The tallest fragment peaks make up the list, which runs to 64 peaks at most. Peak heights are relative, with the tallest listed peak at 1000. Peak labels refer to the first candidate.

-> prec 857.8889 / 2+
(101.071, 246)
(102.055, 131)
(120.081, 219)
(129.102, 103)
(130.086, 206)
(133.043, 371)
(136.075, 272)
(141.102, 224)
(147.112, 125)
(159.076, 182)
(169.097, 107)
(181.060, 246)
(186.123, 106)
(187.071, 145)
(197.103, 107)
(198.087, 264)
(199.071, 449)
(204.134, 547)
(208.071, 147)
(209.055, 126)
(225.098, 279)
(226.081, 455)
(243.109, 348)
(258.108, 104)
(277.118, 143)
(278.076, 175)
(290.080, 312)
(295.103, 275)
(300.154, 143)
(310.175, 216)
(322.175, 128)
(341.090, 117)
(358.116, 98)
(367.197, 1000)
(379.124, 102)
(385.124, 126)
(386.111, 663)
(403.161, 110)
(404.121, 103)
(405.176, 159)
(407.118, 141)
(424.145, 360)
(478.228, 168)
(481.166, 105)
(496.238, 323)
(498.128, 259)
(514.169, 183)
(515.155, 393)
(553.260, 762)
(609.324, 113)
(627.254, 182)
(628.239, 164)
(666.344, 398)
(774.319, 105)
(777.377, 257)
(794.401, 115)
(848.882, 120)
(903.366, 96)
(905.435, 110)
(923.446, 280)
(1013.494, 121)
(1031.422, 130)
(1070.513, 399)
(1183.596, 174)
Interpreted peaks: 101.071 (a1), 102.055 (Imm-E), 120.081 (Imm-F), 129.102 (y1-H2O), 130.086 (y1-NH3), 133.043 (Imm-C(cam)), 136.075 (Imm-Y), 147.112 (y1), 225.098 (b2-H2O), 226.081 (b2-NH3), 243.109 (b2), 258.108 (EQ internal), 277.118 (FE internal), 290.080 (C(+57.02)E internal), 310.175 (y2), 385.124 (b3-H2O), 386.111 (b3-NH3), 403.161 (C(+57.02)EL internal), 404.121 (NC(+57.02)E internal), 405.176 (FEQ internal), 478.228 (y3-H2O), 496.238 (y3), 514.169 (b4-H2O), 515.155 (b4-NH3), 553.260 (y4), 627.254 (b5-H2O), 628.239 (b5-NH3), 666.344 (y5), 774.319 (b6-H2O), 777.377 (y6-NH3), 794.401 (y6), 848.882 (parent-H2O++), 903.366 (b7-H2O), 905.435 (y7-H2O), 923.446 (y7), 1031.422 (b8-H2O), 1070.513 (y8), 1183.596 (y9)
Peptide: QNC(+57.02)ELFEQLGE(+57.02)YK (prob. 0.70); something unlisted (prob. 0.30)

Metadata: Organisms in this study: Mycobacterium tuberculosis and Homo sapiens. Conditions of this sample: extract: FASP tryptic digest. Protease for the digest: trypsin. Spectra from Q Exactive, fragmentation method HCD.